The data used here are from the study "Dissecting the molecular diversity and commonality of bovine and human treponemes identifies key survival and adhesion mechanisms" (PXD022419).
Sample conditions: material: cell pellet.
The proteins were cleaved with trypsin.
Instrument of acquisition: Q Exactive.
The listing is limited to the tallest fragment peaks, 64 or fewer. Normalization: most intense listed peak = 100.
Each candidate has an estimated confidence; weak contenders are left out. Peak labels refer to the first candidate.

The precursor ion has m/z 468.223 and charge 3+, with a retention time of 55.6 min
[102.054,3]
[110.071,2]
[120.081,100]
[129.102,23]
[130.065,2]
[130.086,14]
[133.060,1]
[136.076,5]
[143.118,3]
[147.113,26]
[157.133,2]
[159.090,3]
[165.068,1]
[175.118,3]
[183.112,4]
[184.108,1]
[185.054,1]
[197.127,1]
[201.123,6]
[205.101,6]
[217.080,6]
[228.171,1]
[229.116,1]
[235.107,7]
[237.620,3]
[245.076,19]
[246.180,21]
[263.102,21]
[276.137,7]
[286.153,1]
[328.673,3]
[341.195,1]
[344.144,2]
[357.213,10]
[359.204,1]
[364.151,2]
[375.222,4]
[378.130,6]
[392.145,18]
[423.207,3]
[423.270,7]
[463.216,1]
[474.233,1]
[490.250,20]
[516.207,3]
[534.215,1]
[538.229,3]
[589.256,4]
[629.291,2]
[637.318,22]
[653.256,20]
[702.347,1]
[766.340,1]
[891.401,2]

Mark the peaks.
imm(E) 102.054
imm(F) 120.081
y1-H2O 129.102
y1-NH3 130.086
y1 147.113
internal DL-CO 201.123
internal DE-CO 217.080
y2-H2O 228.171
internal DL 229.116
internal FD-CO 235.107
internal DE 245.076
y2 246.180
internal FD 263.102
b2 276.137
internal DDL 344.144
y3-H2O 357.213
b3-CH4SO 359.204
y3 375.222
internal FDD 378.130
internal FDE 392.145
b3 423.207
b4-CH4SO 474.233
y4 490.250
b4 538.229
b5-CH4SO 589.256
y5 637.318
b5 653.256
b6-CH4SO 702.347
b6 766.340

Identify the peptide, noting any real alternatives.
M(ox)KFDDLFDEVK
ID confidence: very high
Also possible: none in contention